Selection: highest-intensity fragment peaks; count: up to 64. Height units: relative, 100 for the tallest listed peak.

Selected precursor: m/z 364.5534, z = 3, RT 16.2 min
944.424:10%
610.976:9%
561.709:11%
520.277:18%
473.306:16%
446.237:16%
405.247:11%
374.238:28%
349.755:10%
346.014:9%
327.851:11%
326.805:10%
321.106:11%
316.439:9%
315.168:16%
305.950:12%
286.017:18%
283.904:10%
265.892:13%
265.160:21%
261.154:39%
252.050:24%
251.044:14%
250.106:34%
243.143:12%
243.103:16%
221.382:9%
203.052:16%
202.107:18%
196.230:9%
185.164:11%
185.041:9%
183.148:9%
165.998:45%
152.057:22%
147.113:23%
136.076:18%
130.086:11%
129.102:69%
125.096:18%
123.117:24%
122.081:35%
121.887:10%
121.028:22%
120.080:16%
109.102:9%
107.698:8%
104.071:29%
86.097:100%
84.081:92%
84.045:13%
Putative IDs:
1) KYIDVVINK - 0.99
Modifications: none
Monoisotopic mass: 1090.6386 Da
Bond coverage: 6 of 8
From protein: KH domain-containing, RNA-binding, signal transduction-associated protein 3 (KHDRBS3, O75525)
Position in protein: 44-52
Taxon: Homo sapiens
Observed mass: 1090.638 Da
Order not fixed by the main ion series: K1-I3
Assignments: 147.113 -> y(1); 261.154 -> y(2); 374.238 -> y(3); 473.306 -> y(4); 405.247 -> b(3); 520.277 -> b(4); 129.102 -> y(1)-H2O; 130.086 -> y(1)-NH3; 243.143 -> y(2)-H2O; 84.081 -> imm(K-NH3); 86.097 -> imm(L/I); 136.076 -> imm(Y)

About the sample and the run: The sample was sourced from Homo sapiens. Experimental condition: material: kidney tumour tissue; clinical group: renal cell carcinoma; extract: HLA class I immunopeptides (W6/32 immunoprecipitation); fraction: 1. No protease digestion was performed before the peptides were measured. Spectra were acquired on Q Exactive HF.